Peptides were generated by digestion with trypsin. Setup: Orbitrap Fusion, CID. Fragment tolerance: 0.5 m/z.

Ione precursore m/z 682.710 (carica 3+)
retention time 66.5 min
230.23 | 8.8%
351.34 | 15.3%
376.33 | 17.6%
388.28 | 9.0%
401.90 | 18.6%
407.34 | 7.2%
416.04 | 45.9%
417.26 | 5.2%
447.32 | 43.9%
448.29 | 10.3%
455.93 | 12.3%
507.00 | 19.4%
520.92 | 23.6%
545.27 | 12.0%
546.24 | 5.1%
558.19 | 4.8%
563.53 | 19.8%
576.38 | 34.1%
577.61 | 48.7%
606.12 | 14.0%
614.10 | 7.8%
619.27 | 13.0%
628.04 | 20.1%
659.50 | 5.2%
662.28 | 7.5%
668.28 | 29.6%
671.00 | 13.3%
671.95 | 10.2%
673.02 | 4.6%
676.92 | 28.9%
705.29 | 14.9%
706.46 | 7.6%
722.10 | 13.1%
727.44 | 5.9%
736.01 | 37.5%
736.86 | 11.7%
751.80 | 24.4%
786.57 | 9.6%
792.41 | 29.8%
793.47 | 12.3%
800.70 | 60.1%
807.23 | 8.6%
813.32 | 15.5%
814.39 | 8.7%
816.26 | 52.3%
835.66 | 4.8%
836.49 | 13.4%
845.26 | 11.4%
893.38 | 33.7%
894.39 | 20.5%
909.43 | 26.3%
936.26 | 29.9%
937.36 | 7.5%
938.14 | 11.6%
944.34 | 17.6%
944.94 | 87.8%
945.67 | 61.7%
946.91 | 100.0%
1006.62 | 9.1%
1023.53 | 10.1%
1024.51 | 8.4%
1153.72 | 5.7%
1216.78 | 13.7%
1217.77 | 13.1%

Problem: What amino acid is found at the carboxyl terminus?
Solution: K, that is, lysine.

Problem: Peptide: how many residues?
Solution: 14 amino acid residues.

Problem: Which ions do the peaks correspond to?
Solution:
351.34 b4(2+)
376.33 y1
388.28 a2
416.04 b5(2+) or b2
447.32 y2
448.29 y2 13C
520.92 b7(2+)
545.27 b3
546.24 b3 13C
576.38 y3
577.61 b8(2+)
628.04 b9(2+)
662.28 b10-H2O(2+)
676.92 precursor-H2O(3+)
705.29 y4
706.46 y4 13C
736.01 b11(2+)
751.80 y11(2+)
792.41 y5
793.47 y5 13C
800.70 b12(2+)
813.32 b5-NH3
814.39 b5-NH3 13C
816.26 y12(2+)
893.38 y6
894.39 y6 13C
909.43 b6-H2O
1006.62 y7
1023.53 b7-NH3
1153.72 b8
1216.78 y9
1217.77 y9 13C

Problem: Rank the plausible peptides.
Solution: (+229.16)-GEEREPLITSEEAK(+229.16) (prob. 0.99)

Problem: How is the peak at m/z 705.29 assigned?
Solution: m/z 705.29 is assigned as y4, that is, the last 4 residues (EEAK), charge 1+.

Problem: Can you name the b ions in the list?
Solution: b3, b4, b7, b8, b9, b11 and b12.